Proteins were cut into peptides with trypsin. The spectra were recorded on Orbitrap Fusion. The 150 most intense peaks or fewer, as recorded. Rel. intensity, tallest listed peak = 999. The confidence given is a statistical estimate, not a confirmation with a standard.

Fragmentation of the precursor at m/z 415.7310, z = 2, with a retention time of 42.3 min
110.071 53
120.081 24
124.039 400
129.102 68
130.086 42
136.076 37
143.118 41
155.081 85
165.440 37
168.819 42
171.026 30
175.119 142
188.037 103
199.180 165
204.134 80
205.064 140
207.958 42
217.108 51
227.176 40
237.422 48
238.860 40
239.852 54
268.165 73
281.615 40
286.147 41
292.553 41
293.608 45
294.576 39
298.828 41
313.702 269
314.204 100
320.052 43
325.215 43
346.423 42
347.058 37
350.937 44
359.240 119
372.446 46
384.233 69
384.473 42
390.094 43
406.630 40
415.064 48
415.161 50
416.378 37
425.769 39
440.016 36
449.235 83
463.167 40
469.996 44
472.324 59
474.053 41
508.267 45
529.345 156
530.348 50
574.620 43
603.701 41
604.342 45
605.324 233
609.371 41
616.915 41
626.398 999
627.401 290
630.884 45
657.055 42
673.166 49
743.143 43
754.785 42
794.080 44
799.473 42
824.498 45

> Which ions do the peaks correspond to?
y1 +R (175.119); y3 +LA (359.240); y4 +I (472.324); y5 +G (529.345); y6 +P (626.398); y6++ (313.702); b2 +GM[Oxidation] (205.064); y6-NH3 (609.371); int. PGI (268.165); y6++ isotope (314.204); y5 isotope (530.348); y6 isotope (627.401)

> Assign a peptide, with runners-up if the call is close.
GM[Oxidation]PGILAR, 99%

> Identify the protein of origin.
magnesium chelatase (CHLRE_07g325500v5, A8I7P5), residues 861 to 868 (shared; other genes: 1).

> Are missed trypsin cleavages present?
None were missed.